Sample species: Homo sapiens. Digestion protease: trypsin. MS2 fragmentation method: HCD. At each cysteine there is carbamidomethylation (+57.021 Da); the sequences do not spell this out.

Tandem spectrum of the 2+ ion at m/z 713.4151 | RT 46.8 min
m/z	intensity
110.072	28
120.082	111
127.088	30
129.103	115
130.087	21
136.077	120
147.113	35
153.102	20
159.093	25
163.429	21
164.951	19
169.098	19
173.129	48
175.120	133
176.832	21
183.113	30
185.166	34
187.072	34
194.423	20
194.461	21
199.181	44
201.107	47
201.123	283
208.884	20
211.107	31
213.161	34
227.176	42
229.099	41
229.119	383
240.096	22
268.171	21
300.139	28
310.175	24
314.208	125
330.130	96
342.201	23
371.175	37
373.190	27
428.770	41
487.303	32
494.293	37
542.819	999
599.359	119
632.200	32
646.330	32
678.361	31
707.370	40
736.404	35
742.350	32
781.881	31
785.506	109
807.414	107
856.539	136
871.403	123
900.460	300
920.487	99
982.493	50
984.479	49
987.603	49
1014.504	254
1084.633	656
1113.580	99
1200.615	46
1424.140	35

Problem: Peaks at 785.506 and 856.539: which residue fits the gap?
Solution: A gap of 71.033 fits alanine (A), residue mass 71.037.

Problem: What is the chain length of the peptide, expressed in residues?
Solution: Number of residues: 13.

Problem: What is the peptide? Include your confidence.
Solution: EVIPMAAVKQALR (firm)

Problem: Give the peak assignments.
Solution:
- 175.120: y1
- 185.166: internal VI-28
- 201.107: internal PM-28
- 201.123: a2
- 211.107: b2-18
- 213.161: internal VI
- 229.099: internal PM
- 229.119: b2
- 300.139: internal PMA
- 314.208: a3
- 342.201: b3
- 371.175: internal PMAA
- 373.190: internal MAAV
- 428.770: y8^2+
- 487.303: y4
- 494.293: y9^2+
- 542.819: y10^2+
- 599.359: y11^2+
- 785.506: y7
- 856.539: y8
- 1084.633: y10